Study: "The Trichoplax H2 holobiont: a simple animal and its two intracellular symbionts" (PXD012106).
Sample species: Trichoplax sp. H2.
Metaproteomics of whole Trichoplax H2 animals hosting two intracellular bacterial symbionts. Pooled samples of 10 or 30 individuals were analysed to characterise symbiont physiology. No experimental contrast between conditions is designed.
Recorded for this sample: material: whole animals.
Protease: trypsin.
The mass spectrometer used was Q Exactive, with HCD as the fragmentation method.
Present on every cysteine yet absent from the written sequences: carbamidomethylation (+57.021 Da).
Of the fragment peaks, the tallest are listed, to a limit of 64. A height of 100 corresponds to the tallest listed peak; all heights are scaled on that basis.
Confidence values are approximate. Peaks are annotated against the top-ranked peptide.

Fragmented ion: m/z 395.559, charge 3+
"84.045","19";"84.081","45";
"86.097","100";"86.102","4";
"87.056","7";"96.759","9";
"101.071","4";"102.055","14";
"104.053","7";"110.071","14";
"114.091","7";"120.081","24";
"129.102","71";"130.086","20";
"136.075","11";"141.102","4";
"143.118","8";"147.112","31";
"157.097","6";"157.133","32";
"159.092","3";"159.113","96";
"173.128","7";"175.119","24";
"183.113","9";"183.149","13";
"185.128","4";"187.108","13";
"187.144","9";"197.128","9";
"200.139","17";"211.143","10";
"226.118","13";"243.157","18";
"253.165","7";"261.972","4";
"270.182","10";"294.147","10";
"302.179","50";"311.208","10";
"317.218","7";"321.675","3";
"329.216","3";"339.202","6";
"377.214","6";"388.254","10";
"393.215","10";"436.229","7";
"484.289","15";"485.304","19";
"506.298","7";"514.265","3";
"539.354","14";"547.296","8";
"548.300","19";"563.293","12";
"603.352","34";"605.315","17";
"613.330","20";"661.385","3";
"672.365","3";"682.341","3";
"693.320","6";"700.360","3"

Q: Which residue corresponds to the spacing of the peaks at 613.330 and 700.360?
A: The spacing comes out at 87.030. That corresponds to serine (S), residue mass 87.032.

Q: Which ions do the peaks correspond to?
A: {"y1 +K": 147.112, "y3 +GI": 317.218, "y3²⁺": 159.113, "y4 +A": 388.254, "y5 +P": 485.304, "y5²⁺": 243.157, "b4": 484.289, "b5 +E": 613.330, "b6 +S": 700.360, "y1-H2O": 129.102, "y1-NH3": 130.086, "b2-NH3": 253.165, "a6": 672.365, "int(PAG)": 226.118, "int(PAGI)": 339.202, "immonium E-H2O": 84.045, "immonium K-NH3": 84.081, "immonium L/I": 86.097, "immonium E": 102.055}

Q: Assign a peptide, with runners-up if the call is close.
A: IRVDESPAGIK
Conf.: high

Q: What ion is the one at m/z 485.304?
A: m/z 485.304 is y5: the last 5 residues (PAGIK), charge 1+.